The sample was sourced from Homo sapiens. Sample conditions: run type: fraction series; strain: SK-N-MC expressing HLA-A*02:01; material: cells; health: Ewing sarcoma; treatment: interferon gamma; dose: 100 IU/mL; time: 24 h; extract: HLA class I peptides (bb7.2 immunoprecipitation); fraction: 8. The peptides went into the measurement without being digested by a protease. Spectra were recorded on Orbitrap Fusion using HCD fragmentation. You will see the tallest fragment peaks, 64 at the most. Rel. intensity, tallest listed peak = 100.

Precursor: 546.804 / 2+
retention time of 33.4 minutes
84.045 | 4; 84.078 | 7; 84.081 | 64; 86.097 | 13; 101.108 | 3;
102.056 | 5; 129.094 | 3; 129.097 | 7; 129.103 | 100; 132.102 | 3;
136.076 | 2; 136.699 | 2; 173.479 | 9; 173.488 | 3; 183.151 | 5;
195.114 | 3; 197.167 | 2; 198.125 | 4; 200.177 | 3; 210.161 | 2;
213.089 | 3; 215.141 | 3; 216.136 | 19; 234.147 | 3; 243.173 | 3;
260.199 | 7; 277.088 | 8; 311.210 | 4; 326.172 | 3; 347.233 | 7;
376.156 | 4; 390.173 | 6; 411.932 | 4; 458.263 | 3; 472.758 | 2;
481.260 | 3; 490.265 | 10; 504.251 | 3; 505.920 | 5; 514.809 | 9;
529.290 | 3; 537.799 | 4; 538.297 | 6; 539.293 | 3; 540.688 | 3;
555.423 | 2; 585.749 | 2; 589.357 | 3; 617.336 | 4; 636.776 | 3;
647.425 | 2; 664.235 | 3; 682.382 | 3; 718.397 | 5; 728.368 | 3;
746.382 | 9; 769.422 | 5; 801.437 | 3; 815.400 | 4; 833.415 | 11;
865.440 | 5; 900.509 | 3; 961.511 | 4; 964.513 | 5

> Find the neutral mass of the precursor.
Computed: 1091.593 Da. Method: (m/z − 1.00728) × 2.

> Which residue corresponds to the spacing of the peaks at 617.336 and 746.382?
A residue mass of 129.043, that of glutamate (E), matches the observed gap of 129.046.

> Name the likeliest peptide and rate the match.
{"KVM(ox)ELESKL": 0.99}

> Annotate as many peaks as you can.
immonium E-H2O: 84.045
immonium K-NH3: 84.081
immonium L/I: 86.097
a_1: 101.108
immonium E: 102.056
y_1: 132.102
a_2: 200.177
b_2-H2O: 210.161
y_2-NH3: 243.173
y_2: 260.199
b_3-CH4SO: 311.210
y_3: 347.233
int VM(ox)E: 376.156
int M(ox)EL: 390.173
y_4-H2O: 458.263
b_8^2+: 481.260
b_4: 504.251
p-CH4SO^2+: 514.809
p-H2O^2+: 537.799
p-NH3^2+: 538.297
y_5: 589.357
b_5: 617.336
b_6-CH4SO: 682.382
y_6: 718.397
b_6-H2O: 728.368
b_6: 746.382
b_7-CH4SO: 769.422
b_7-H2O: 815.400
b_7: 833.415
y_7: 865.440
y_8-CH4SO: 900.509
b_8: 961.511
y_8: 964.513

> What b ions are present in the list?
b4, b5, b6, b7 and b8.